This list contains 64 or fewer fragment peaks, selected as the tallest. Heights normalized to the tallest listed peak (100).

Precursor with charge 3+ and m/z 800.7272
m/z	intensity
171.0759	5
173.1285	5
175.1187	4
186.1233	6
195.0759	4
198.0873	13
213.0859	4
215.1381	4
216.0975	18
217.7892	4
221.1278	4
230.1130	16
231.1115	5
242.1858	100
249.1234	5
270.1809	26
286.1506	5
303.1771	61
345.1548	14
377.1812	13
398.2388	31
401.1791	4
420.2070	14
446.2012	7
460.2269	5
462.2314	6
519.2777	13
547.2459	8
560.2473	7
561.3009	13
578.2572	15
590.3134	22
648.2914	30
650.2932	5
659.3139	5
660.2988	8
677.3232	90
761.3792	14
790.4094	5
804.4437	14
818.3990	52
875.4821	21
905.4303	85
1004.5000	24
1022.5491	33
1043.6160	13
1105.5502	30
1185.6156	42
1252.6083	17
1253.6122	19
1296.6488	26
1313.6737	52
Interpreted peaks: 175.12 -> y1 +R, 303.18 -> y2 +Q, 547.25 -> y4 +ED, 648.29 -> y5 +T, 761.38 -> y6 +L, 818.40 -> y7 +G, 905.43 -> y8 +S, 1004.50 -> y9 +V, 1105.55 -> y10 +T, 1252.61 -> y11 +F, 216.10 -> b2 +[Carbamidomethyl]-AS, 578.26 -> b5 +FTN, 677.32 -> b6 +V, 790.41 -> b7 +I, 286.15 -> y2-NH3, 401.18 -> y3-NH3, 198.09 -> b2-H2O, 345.15 -> b3-H2O, 446.20 -> b4-H2O, 560.25 -> b5-H2O, 659.31 -> b6-H2O, 660.30 -> b6-NH3, 215.14 -> int(LT), 221.13 -> int(FT-CO), 230.11 -> int(TQ), 231.11 -> int(FT-H2O), 249.12 -> int(FT), 377.18 -> int(TQF), 462.23 -> int(FTNV), 1253.61 -> y11 isotope
Leading candidate: [Carbamidomethyl]-ASFTNVIETQFTVSGLTEDQR, probability 0.70

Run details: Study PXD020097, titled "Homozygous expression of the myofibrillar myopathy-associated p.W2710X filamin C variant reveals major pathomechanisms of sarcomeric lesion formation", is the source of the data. Derived from Mus musculus. The sample: material: soleus muscle fiber sarcoplasm, laser-microdissected; extract: tryptic digest. Peptides were generated by digestion with trypsin. The data come from Q Exactive.